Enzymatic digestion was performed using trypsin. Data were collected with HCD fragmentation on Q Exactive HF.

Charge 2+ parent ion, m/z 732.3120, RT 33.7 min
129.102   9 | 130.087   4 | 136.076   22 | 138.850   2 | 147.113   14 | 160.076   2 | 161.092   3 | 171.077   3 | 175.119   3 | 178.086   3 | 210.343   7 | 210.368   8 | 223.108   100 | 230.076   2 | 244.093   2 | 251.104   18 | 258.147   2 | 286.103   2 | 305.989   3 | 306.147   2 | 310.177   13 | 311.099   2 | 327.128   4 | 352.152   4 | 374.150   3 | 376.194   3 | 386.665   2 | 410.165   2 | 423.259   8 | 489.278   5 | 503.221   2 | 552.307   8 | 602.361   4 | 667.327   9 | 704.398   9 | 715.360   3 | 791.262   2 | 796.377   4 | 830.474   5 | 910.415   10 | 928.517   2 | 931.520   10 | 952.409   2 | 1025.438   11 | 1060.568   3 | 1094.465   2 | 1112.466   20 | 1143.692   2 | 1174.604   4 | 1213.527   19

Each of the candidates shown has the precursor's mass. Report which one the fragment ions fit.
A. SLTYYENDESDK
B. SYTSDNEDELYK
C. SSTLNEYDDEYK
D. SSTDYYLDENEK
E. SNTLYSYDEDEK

Candidate B, SYTSDNEDELYK.

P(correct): 99%
Peak assignments: 129.102 y1-H2O+; 130.087 y1-NH3+; 136.076 immonium Y; 147.113 y1+; 223.108 a2+; 230.076 int. DN; 244.093 int. NE; 251.104 b2+; 310.177 y2+; 352.152 b3+; 423.259 y3+; 552.307 y4+; 667.327 y5+; 796.377 y6+; 910.415 y7+; 1025.438 y8+; 1094.465 y9-H2O+; 1112.466 y9+; 1213.527 y10+